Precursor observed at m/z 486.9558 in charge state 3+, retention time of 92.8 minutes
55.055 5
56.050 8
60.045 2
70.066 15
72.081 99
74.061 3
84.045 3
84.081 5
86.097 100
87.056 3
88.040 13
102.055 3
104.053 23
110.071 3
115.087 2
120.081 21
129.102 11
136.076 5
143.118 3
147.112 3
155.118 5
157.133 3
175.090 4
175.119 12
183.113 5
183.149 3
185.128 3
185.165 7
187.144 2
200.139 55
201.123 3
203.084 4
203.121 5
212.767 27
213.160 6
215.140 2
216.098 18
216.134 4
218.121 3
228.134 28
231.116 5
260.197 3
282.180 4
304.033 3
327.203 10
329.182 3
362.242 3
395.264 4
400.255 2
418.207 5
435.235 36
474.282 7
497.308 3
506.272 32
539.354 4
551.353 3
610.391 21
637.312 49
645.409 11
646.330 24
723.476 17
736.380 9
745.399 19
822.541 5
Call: SKLPLALVMAPYR, 0.99
Modified residues: none | Calculated mass: 1457.8428 Da | Error: +1.9 ppm | Explained intensity: 61% | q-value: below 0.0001 | Protein: Protein transporter SEC24 (CNAG_06773, J9VG05) | Measured neutral mass: 1457.846 Da | Residues the ladder does not order: S1-K2, L3-L5, P11-Y12
Peak identities:
ion	m/z
a1+	60.045
immonium P	70.066
immonium V	72.081
immonium K-NH3	84.081
immonium L/I	86.097
immonium M	104.053
immonium Y	136.076
internal-LA-CO	157.133
internal-MA-CO	175.090
y1+	175.119
internal-LA	185.128
internal-LV-CO	185.165
internal-MA	203.084
internal-VM-CO	203.121
internal-LV	213.160
b2+	216.134
y3++	218.121
internal-VM	231.116
internal-PLA	282.180
b7++	362.242
internal-LPLA	395.264
y3-NH3+	418.207
y3+	435.235
y4+	506.272
b5+	539.354
b6+	610.391
y5+	637.312
b7+	723.476
y6+	736.380
b8+	822.541

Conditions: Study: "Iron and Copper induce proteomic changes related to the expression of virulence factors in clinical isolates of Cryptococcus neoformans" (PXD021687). The sample analysed here came from Cryptococcus neoformans VNI. Sample details: strain: clinical isolate 2807 (VNI); material: cytoplasmic protein extract of yeast cells; medium: minimal medium. Protein digestion was performed with trypsin. The data come from Q Exactive HF.